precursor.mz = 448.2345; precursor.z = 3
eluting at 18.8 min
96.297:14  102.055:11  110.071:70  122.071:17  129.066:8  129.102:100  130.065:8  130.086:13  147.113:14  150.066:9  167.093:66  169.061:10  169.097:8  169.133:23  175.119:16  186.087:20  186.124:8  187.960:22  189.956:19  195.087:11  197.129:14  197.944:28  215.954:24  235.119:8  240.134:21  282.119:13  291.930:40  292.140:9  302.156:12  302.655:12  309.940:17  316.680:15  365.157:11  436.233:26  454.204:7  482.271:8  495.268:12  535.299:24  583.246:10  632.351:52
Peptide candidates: {"H(+57.02)STAEKPVFNR": 0.55, "(+57.02)-HSTAEKPVFNR": 0.35}
Organism: Escherichia coli
Neutral mass: 1341.682 Da
Peak identities (best match): imm. H at 110.07, a1 at 167.09, y5 at 632.35, y3 at 436.23, y4 at 535.30, y1 at 175.12, y5 2+ at 316.68, b2 at 282.12, b3-H2O at 365.16, imm. E at 102.06, b5 at 583.25, b4 at 454.20

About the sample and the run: The sample comes from Escherichia coli. Cleaved with trypsin. Fragment spectra were generated by HCD and measured on Q Exactive.